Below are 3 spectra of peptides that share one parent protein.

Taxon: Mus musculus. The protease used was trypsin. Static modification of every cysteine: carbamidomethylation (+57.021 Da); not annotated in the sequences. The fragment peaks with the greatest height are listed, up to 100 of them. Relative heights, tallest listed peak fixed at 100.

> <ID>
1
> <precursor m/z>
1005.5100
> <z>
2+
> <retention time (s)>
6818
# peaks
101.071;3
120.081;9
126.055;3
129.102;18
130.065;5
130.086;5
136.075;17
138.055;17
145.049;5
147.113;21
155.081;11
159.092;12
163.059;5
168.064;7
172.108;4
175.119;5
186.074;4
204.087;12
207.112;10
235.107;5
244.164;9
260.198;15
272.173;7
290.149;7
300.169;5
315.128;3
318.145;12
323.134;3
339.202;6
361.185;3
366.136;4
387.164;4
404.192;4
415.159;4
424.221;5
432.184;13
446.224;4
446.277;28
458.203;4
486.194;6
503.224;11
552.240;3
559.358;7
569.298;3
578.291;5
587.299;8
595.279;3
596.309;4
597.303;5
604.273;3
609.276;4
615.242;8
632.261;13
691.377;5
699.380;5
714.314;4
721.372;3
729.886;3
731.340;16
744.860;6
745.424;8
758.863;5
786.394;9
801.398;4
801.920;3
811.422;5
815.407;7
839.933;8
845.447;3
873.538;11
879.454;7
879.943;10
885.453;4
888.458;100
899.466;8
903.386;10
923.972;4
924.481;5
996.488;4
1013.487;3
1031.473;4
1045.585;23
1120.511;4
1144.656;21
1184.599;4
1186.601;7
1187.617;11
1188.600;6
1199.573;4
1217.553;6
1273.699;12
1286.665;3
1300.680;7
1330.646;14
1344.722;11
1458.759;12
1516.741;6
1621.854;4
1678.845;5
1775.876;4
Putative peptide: YAPGYNAEVGDKWIWLK - 99%
Fragment annotation: 129.102 -> y1-H2O, 130.086 -> y1-NH3, 136.075 -> imm Y, 147.113 -> y1, 155.081 -> internal PG, 159.092 -> imm W, 207.112 -> a2, 235.107 -> b2, 260.198 -> y2, 272.173 -> internal WI-CO, 300.169 -> internal WI, 315.128 -> internal NAE, 318.145 -> internal PGY, 432.184 -> internal PGYN, 446.277 -> y3, 503.224 -> internal PGYNA, 552.240 -> b5, 559.358 -> y4, 721.372 -> y12-NH3(2+), 729.886 -> y12(2+), 811.422 -> y13(2+), 839.933 -> y14(2+), 873.538 -> y6, 879.454 -> y15-H2O(2+), 879.943 -> y15-NH3(2+), 888.458 -> y15(2+), 923.972 -> y16(2+), 924.481 -> y16(2+) M+1, 996.488 -> precursor-H2O(2+), 1045.585 -> y8, 1144.656 -> y9, 1273.699 -> y10, 1344.722 -> y11, 1458.759 -> y12, 1621.854 -> y13, 1678.845 -> y14

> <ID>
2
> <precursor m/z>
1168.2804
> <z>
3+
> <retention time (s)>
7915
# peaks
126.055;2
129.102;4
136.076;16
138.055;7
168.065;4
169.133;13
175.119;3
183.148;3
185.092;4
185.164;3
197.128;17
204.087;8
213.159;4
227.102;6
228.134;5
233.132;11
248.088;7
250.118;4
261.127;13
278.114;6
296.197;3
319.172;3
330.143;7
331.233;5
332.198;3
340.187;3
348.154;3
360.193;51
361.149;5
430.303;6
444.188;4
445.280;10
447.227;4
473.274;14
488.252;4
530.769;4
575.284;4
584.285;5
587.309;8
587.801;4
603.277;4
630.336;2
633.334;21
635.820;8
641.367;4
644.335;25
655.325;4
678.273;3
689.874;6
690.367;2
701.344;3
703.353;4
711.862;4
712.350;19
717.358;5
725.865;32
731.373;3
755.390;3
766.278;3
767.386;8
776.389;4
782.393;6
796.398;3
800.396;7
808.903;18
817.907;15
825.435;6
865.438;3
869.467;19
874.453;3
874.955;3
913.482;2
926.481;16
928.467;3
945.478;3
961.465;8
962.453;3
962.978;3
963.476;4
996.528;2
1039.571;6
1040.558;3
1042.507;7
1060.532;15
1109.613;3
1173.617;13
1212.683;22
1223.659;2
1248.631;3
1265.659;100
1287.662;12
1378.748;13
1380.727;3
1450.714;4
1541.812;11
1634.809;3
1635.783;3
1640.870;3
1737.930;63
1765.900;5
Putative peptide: M[Oxidation]LVQDKTEVLNYTTIPVYLPEITIGAHQGSR - 99%
Fragment annotation: 136.076 -> imm Y, 175.119 -> y1, 185.164 -> internal LV-CO, 197.128 -> b2-CH4SO, 213.159 -> internal LV, 227.102 -> internal PE, 228.134 -> internal VQ, 233.132 -> a2, 250.118 -> internal NY-CO, 261.127 -> b2, 278.114 -> internal NY, 296.197 -> b3-CH4SO, 319.172 -> y3, 332.198 -> a3, 340.187 -> internal LPE, 360.193 -> b3, 447.227 -> y4, 473.274 -> internal IPVY, 488.252 -> b4, 530.769 -> b9(2+), 575.284 -> a5, 584.285 -> y5, 587.309 -> b10(2+), 603.277 -> b5, 633.334 -> y12(2+), 635.820 -> b11-NH3(2+), 644.335 -> b11(2+), 655.325 -> y6, 689.874 -> y13(2+), 712.350 -> y7, 717.358 -> b12-NH3(2+), 725.865 -> b12(2+), 731.373 -> b6, 767.386 -> b13-H2O(2+), 776.389 -> b13(2+), 817.907 -> b14-H2O(2+), 825.435 -> y8, 869.467 -> y16(2+), 874.453 -> b15-H2O(2+), 874.955 -> b15-H2O(2+) M+1, 926.481 -> y9, 961.465 -> b8, 996.528 -> b9-CH4SO, 1039.571 -> y10, 1060.532 -> b9, 1109.613 -> b10-CH4SO, 1173.617 -> b10, 1223.659 -> b11-CH4SO, 1248.631 -> y12-NH3, 1265.659 -> y12, 1287.662 -> b11, 1378.748 -> y13, 1450.714 -> b12, 1541.812 -> y14, 1634.809 -> b14-H2O, 1635.783 -> b14-NH3, 1640.870 -> y15, 1737.930 -> y16, 1765.900 -> b15

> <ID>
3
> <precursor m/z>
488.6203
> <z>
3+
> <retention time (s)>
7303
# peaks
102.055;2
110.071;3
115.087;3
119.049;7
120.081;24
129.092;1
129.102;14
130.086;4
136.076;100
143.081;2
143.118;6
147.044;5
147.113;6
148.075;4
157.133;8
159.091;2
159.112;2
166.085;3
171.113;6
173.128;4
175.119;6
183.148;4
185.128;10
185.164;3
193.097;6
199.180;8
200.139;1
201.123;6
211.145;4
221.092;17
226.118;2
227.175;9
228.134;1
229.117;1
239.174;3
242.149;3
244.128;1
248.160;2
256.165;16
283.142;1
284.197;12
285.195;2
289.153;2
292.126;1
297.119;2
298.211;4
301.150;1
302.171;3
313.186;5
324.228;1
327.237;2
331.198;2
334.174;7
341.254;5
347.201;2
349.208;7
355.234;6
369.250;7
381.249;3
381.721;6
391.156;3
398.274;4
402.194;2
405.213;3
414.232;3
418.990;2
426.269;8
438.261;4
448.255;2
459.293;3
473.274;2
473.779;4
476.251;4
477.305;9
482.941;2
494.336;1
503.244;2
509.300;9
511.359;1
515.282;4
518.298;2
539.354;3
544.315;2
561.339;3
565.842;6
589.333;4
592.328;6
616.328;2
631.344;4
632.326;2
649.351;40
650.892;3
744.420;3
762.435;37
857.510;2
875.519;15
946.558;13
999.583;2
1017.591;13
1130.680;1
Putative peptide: YGLLAAILGDKTTK - 99%
Fragment annotation: 115.087 -> internal AA-CO, 129.102 -> y1-H2O, 130.086 -> y1-NH3, 136.076 -> imm Y, 143.081 -> internal AA, 143.118 -> internal GL-CO, 147.113 -> y1, 157.133 -> internal LA-CO, 171.113 -> internal GL, 185.128 -> internal LA, 193.097 -> a2, 199.180 -> internal LL-CO, 221.092 -> b2, 227.175 -> internal LL, 244.128 -> internal DK, 248.160 -> y2, 256.165 -> internal LAA, 284.197 -> internal GLL, 298.211 -> internal LLA, 301.150 -> internal GDK, 331.198 -> y3-H2O, 334.174 -> b3, 349.208 -> y3, 355.234 -> internal GLLA, 369.250 -> internal LLAA, 381.721 -> y7(2+), 414.232 -> internal LGDK, 438.261 -> y8(2+), 459.293 -> y4-H2O, 473.779 -> y9(2+), 477.305 -> y4, 482.941 -> precursor-NH3(3+), 509.300 -> y10(2+), 518.298 -> b5, 561.339 -> a6, 565.842 -> y11(2+), 589.333 -> b6, 592.328 -> y5, 631.344 -> y6-H2O, 632.326 -> y6-NH3, 649.351 -> y6, 650.892 -> y13(2+), 744.420 -> y7-H2O, 762.435 -> y7, 857.510 -> y8-H2O, 875.519 -> y8, 946.558 -> y9, 999.583 -> y10-H2O, 1017.591 -> y10, 1130.680 -> y11

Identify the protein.
NADH dehydrogenase [ubiquinone] 1 alpha subcomplex subunit 10, mitochondrial (Ndufa10, Q99LC3).

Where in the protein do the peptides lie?
YGLLAAILGDKTTK (38-51), MLVQDKTEVLNYTTIPVYLPEITIGAHQGSR (296-326), YAPGYNAEVGDKWIWLK (339-355).

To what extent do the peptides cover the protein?
They account for 62 of the protein's 355 residues (17%).